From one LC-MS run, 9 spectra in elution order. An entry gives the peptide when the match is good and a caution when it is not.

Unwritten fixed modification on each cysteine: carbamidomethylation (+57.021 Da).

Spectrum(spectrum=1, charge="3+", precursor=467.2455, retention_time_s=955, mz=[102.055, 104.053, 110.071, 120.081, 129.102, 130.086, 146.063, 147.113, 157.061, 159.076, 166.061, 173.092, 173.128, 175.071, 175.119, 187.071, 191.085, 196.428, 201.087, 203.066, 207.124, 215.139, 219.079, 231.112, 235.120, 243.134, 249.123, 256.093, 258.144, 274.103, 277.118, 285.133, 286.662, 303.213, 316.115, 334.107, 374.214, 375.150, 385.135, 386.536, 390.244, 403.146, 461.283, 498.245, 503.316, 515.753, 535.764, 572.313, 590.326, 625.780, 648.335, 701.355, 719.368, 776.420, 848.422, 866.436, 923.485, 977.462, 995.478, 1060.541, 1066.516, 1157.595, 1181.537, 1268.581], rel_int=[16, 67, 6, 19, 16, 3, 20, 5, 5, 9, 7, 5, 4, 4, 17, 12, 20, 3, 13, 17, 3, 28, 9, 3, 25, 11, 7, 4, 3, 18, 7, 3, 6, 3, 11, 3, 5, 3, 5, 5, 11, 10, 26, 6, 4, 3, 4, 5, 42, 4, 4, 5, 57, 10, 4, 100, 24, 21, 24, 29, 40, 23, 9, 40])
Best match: LEPHFSADKVEK
Match probability: 90%
Modifications: none
Calculated monoisotopic mass: 1398.7143 Da
Measured neutral mass: 1398.715 Da
Order not fixed by the main ion series: L1-E2, S6-D8, K9-E11
Fragment ions: 1060.541 is y(9), 215.139 is a(2), 923.485 is y(8), 1157.595 is y(10), 120.081 is Imm-F, 102.055 is Imm-E, 129.102 is y(1)-H2O, 243.134 is b(2), 776.420 is y(7), 110.071 is Imm-H, 386.536 is y(10)^3, 147.113 is y(1), 503.316 is y(4), 258.144 is y(2)-H2O, 130.086 is y(1)-NH3

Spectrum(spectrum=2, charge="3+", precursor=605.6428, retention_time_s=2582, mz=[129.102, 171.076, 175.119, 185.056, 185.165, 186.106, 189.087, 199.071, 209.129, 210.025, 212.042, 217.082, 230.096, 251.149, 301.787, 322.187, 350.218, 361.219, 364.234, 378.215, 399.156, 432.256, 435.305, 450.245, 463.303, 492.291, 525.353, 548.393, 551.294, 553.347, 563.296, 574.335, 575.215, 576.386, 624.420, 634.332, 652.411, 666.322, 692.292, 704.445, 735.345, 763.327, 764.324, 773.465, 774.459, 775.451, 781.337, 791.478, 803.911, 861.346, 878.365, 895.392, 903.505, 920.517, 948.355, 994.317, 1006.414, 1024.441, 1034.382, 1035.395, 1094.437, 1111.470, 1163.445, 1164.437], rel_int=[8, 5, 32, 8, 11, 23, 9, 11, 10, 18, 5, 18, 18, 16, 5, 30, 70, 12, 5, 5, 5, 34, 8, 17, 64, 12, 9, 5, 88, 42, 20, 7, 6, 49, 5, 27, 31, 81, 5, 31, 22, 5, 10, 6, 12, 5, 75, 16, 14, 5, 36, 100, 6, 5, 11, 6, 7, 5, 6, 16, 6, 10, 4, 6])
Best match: LVHLLQSENN[Deamidated]DTQFR
Match probability: 90%
Modifications: deamidation on N10
Calculated monoisotopic mass: 1813.8959 Da
Measured neutral mass: 1813.907 Da
Order not fixed by the main ion series: L1-H3, N9-N10
Fragment ions: 895.392 is y(7), 551.294 is y(4), 666.322 is y(5), 350.218 is b(3), 463.303 is b(4), 576.386 is b(5), 878.365 is y(7)-NH3, 175.119 is y(1), 704.445 is b(6), 322.187 is y(2), 217.082 is internal SE, 450.245 is y(3), 791.478 is b(7), 251.149 is internal HL, 492.291 is internal HLLQ, 199.071 is internal SE-H2O, 185.165 is a(2), 764.324 is y(6)-NH3, 1111.470 is y(9), 189.087 is internal SE-CO, 435.305 is a(4), 1006.414 is y(8)-H2O, 773.465 is b(7)-H2O, 1094.437 is y(9)-NH3, 920.517 is b(8), 364.234 is internal HLL, 548.393 is a(5), 1024.441 is y(8)

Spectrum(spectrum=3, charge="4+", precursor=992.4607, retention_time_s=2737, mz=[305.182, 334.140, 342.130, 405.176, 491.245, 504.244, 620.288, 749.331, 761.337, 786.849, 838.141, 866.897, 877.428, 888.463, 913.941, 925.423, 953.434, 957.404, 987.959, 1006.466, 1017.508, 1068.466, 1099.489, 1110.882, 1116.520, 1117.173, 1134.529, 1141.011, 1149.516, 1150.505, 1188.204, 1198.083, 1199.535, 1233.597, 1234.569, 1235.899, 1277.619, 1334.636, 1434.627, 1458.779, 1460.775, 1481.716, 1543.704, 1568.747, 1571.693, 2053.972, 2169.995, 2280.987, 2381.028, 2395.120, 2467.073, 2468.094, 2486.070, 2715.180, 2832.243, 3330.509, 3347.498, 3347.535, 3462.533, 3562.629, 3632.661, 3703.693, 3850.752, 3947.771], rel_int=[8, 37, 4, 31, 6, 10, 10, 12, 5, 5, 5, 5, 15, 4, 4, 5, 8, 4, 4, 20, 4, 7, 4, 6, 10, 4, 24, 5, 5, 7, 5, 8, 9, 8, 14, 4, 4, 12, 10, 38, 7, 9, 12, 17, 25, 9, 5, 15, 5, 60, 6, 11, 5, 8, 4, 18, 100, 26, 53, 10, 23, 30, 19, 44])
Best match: DFAAVDPTHNHASAHPEDVEGTVSFTVQEKEEGEASK picked at isotope +1
Match probability: 99%
Modifications: none
Calculated monoisotopic mass: 3964.7987 Da
Measured neutral mass: 3965.814 Da (M+1 peak)
Order not fixed by the main ion series: P7-N10, H11-A14, E17-D18, V19-G21, T22-V23, G33-E34, A35-K37
Fragment ions: 2395.120 is y(22), 3462.533 is y(32), 334.140 is b(3), 405.176 is b(4), 3703.693 is y(35), 3347.535 is y(31), 1571.693 is b(15), 1134.529 is y(10), 3632.661 is y(34), 1006.466 is y(9), 3850.752 is y(36), 3330.509 is y(31)-NH3, 1568.747 is y(14), 877.428 is y(8), 2280.987 is b(22)-H2O, 1543.704 is a(15), 1334.636 is y(12), 749.331 is y(7), 2468.094 is b(24)-NH3, 504.244 is b(5), 1116.520 is y(31)^3, 620.288 is y(6), 1434.627 is b(14), 2053.972 is y(19), 1199.535 is b(23)^2, 1481.716 is y(13), 1233.597 is y(11), 305.182 is y(3), 2715.180 is b(26)-H2O, 1068.466 is b(10), 2467.073 is b(24)-H2O, 491.245 is y(5), 1149.516 is y(21)^2, 1141.011 is b(22)-H2O^2, 2381.028 is b(23)-NH3, 987.959 is precursor-NH3^4, 342.130 is internal PED, 1099.489 is b(21)^2, 2832.243 is b(27)

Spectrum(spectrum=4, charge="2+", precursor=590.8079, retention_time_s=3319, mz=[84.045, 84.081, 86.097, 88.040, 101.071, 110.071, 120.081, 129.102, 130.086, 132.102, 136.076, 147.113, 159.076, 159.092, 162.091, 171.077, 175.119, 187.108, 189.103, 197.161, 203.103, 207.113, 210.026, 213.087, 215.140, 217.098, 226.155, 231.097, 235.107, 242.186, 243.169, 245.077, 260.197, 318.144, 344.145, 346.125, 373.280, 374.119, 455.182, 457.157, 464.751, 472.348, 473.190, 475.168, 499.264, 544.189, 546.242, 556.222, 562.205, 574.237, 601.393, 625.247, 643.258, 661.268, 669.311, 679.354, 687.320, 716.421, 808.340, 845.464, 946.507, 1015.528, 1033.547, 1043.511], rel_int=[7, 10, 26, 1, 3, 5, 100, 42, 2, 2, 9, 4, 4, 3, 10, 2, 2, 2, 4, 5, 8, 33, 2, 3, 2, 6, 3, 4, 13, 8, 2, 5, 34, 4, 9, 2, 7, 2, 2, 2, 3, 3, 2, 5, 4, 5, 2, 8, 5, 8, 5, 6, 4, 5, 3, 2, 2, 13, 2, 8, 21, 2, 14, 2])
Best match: FSTEDEVIKL
Match probability: 99%
Modifications: none
Calculated monoisotopic mass: 1179.6023 Da
Measured neutral mass: 1179.601 Da
Order not fixed by the main ion series: none
Fragment ions: 120.081 is Imm-F, 260.197 is y(2), 207.113 is a(2), 86.097 is Imm-L/I, 946.507 is y(8), 1033.547 is y(9), 235.107 is b(2), 716.421 is y(6), 84.081 is Imm-K-NH3, 344.145 is internal DEV, 845.464 is y(7), 242.186 is y(2)-H2O, 203.103 is internal TE-CO, 84.045 is Imm-E-H2O, 373.280 is y(3), 217.098 is b(2)-H2O, 475.168 is internal TEDE, 601.393 is y(5), 562.205 is b(5)-H2O, 245.077 is internal ED, 318.144 is b(3)-H2O, 231.097 is internal TE, 464.751 is y(8)-H2O^2, 472.348 is y(4), 213.087 is internal TE-H2O, 243.169 is y(2)-NH3, 374.119 is internal EDE, 1015.528 is y(9)-H2O, 473.190 is internal EDEV, 808.340 is b(7), 346.125 is internal TED, 132.102 is y(1), 88.040 is Imm-D

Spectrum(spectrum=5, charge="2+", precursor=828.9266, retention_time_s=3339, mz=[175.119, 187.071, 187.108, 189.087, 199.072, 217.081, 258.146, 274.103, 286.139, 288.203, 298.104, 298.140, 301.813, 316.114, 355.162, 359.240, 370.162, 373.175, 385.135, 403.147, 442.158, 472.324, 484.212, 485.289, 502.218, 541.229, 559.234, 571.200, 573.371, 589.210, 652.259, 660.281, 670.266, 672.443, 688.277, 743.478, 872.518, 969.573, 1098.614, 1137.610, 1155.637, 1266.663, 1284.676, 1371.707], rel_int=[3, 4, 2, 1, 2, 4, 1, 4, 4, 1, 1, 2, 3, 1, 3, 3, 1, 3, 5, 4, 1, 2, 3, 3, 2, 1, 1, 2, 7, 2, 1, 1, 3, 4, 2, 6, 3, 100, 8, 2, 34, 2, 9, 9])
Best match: ADVSEGEPEAVTLAIR
Match probability: 99%
Modifications: none
Calculated monoisotopic mass: 1655.8366 Da
Measured neutral mass: 1655.839 Da
Order not fixed by the main ion series: A1-D2
Fragment ions: 969.573 is y(9), 1155.637 is y(11), 1284.676 is y(12), 1371.707 is y(13), 1098.614 is y(10), 573.371 is y(5), 743.478 is y(7), 403.147 is internal SEGE, 217.081 is internal SE, 187.071 is b(2), 672.443 is y(6), 286.139 is b(3), 274.103 is internal SEG, 485.289 is y(9)^2, 373.175 is b(4), 355.162 is b(4)-H2O, 175.119 is y(1), 359.240 is y(3), 872.518 is y(8), 670.266 is b(7)-H2O, 298.140 is internal PEA, 688.277 is b(7), 187.108 is internal VS, 502.218 is b(5), 1266.663 is y(12)-H2O, 199.072 is internal SE-H2O, 472.324 is y(4), 288.203 is y(2), 298.104 is internal EGE-H2O, 660.281 is a(7), 559.234 is b(6), 258.146 is a(3), 541.229 is b(6)-H2O, 316.114 is internal EGE, 189.087 is internal SE-CO

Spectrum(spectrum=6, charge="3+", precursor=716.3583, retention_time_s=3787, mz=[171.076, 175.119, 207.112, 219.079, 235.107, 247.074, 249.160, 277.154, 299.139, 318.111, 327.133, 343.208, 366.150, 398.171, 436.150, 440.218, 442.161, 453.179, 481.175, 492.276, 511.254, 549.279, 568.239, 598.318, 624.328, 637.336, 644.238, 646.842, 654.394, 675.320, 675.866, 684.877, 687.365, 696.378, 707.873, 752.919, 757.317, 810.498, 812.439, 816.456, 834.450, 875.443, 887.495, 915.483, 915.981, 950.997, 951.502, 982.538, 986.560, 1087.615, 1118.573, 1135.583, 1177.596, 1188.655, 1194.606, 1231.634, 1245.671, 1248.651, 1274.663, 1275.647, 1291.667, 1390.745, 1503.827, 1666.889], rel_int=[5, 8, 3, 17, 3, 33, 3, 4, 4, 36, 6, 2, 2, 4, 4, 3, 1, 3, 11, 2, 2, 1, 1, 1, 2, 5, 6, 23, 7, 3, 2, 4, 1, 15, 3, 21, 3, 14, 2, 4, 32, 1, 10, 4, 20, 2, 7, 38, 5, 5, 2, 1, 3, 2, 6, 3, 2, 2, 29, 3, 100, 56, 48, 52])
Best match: DMAYYIVPPN[Deamidated]GDRPLTPAR
Match probability: 95%
Modifications: deamidation on N10
Calculated monoisotopic mass: 2146.0517 Da
Measured neutral mass: 2146.053 Da
Order not fixed by the main ion series: D1-M2, P9-N10, G11-D12, P14-T16, P17-A18
Fragment ions: 1291.667 is y(12), 1390.745 is y(13), 1666.889 is y(15), 1503.827 is y(14), 982.538 is y(9), 318.111 is b(3), 247.074 is b(2), 1274.663 is y(12)-NH3, 219.079 is a(2), 810.498 is y(7), 481.175 is b(4), 175.119 is y(1), 654.394 is y(6), 327.133 is internal YY, 1194.606 is y(11), 644.238 is b(5), 637.336 is y(12)-H2O^2, 398.171 is internal AYY, 299.139 is internal YY-CO, 277.154 is internal YI, 915.483 is y(16)^2, 249.160 is internal YI-CO, 235.107 is internal AY, 1177.596 is y(11)-NH3, 453.179 is a(4), 207.112 is internal AY-CO, 757.317 is b(6), 440.218 is internal YYI, 950.997 is y(17)^2, 366.150 is internal MAY, 343.208 is y(3), 511.254 is internal AYYI, 687.365 is y(13)-NH3^2

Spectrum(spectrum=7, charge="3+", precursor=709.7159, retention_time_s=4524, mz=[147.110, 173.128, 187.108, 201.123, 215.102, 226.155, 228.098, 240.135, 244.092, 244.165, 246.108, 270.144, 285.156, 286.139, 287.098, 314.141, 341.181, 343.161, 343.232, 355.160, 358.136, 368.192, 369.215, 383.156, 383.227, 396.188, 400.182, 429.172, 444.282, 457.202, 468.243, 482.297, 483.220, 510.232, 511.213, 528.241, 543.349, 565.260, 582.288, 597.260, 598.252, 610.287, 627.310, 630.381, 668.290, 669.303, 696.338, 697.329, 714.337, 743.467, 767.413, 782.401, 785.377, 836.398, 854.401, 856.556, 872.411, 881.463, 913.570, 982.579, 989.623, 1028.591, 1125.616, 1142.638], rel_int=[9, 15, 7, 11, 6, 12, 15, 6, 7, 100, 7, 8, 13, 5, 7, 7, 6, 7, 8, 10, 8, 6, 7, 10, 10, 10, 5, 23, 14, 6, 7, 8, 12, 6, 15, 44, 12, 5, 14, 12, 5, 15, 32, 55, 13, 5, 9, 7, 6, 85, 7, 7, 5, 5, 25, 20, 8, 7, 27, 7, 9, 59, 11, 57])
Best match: VDQNAVSASLNN[Deamidated]GILSVTVPK
Match probability: 90%
Modifications: deamidation on N12
Calculated monoisotopic mass: 2126.1219 Da
Measured neutral mass: 2126.126 Da
Order not fixed by the main ion series: V1-D2
Fragment ions: 244.165 is y(2), 743.467 is y(7), 1028.591 is y(10), 1142.638 is y(11), 630.381 is y(6), 528.241 is b(5), 627.310 is b(6), 913.570 is y(9), 854.401 is b(9)-H2O, 429.172 is internal DQNA, 856.556 is y(8), 610.287 is b(6)-NH3, 228.098 is internal SAS-H2O, 173.128 is internal SL-CO, 511.213 is b(5)-NH3, 444.282 is y(4), 285.156 is internal NAV, 226.155 is y(2)-H2O, 543.349 is y(5), 1125.616 is y(11)-NH3, 201.123 is internal SL, 696.338 is b(7)-H2O, 147.110 is y(1), 872.411 is b(9), 358.136 is internal DQN, 343.232 is y(3), 343.161 is b(3), 244.092 is internal DQ, 246.108 is internal SAS, 187.108 is a(2), 287.098 is internal NN[Deamidated]G, 457.202 is b(4), 215.102 is b(2), 510.232 is b(5)-H2O, 714.337 is b(7), 286.139 is internal N[Deamidated]GI, 785.377 is b(8), 400.182 is internal LNN[Deamidated]G

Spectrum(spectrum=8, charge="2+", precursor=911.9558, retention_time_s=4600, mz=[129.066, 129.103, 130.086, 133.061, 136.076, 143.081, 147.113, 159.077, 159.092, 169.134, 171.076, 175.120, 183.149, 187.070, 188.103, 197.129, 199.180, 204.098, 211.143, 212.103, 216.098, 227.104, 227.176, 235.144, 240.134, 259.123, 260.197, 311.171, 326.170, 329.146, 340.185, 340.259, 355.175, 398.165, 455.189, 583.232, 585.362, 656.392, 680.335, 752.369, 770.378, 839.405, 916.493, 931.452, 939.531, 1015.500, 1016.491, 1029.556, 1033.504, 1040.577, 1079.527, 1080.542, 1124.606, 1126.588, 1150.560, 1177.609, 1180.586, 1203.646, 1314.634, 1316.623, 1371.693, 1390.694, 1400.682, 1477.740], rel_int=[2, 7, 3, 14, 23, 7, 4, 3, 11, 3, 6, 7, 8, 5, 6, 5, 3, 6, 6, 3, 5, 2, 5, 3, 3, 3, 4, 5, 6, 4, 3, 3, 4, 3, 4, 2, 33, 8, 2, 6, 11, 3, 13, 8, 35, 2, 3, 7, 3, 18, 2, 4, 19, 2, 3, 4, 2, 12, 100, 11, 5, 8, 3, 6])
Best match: STGTSWYTPWAPVEIK
Match probability: 90%
Modifications: none
Calculated monoisotopic mass: 1821.8938 Da
Measured neutral mass: 1821.897 Da
Order not fixed by the main ion series: S1-W6, P9-W10, P12-E14
Fragment ions: 939.531 is y(8), 585.362 is y(5), 136.076 is Imm-Y, 1040.577 is y(9), 1203.646 is y(10), 159.092 is Imm-W, 656.392 is y(6), 129.103 is y(1)-H2O, 326.170 is internal PVE, 171.076 is b(2)-H2O, 329.146 is b(4)-H2O, 355.175 is internal PWA, 147.113 is y(1), 260.197 is y(2), 130.086 is y(1)-NH3

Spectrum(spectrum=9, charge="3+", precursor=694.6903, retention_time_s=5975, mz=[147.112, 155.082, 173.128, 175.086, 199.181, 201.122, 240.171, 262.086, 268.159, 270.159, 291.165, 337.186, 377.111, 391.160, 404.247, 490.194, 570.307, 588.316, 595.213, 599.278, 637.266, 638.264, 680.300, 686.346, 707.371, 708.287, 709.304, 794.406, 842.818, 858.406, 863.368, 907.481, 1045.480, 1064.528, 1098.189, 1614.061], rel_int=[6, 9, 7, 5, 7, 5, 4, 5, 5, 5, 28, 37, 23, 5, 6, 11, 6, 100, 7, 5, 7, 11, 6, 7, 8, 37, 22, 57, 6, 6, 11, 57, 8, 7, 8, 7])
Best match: CTDIFAPGLSILSTW[Oxidation]IGSK
Match probability: 75%
Measured neutral mass: 2081.049 Da
Fragment ions: 588.316 is y(5)-H2O, 907.481 is y(8), 794.406 is y(7), 291.165 is y(3), 377.111 is b(3), 490.194 is b(4), 155.082 is internal PG, 707.371 is y(6), 173.128 is internal LS-CO, 637.266 is b(5), 147.112 is y(1), 404.247 is y(4), 391.160 is internal STW[Oxidation], 201.122 is internal LS, 262.086 is b(2)

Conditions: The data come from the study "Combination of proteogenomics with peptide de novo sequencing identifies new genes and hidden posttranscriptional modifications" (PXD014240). The sample derives from Sordaria macrospora. Sample details: strain: R19027 (wild type); genotype: wild type; genome: PRJNA391581; material: mycelium; time: 7 days; medium: BMM liquid medium; method: trypsin digestion, pH 8. Enzymatic digestion was performed using trypsin.